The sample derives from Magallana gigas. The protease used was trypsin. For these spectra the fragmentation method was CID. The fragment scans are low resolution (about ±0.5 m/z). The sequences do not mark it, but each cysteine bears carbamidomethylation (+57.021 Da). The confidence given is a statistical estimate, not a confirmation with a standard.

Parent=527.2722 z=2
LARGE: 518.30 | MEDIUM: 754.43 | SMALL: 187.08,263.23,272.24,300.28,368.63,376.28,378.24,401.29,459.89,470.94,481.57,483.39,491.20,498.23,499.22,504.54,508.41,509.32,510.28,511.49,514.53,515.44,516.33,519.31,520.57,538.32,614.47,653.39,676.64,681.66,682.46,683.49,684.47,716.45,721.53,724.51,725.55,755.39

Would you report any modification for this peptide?
No.

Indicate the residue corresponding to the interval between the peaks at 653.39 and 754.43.
Gap 101.04: threonine (T), residue mass 101.05.

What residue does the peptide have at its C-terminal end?
R (arginine).

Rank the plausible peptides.
* LWTDSYLR, very high

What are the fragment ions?
518.30 → p-H2O++
754.43 → y6
300.28 → b2
755.39 → y6 iso1
653.39 → y5
272.24 → a2

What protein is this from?
Uncharacterized protein (A0A8W8IC03), residues 79 to 86; the same sequence is also encoded elsewhere (other genes: 1).

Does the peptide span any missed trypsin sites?
Zero.

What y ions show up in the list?
y5 and y6.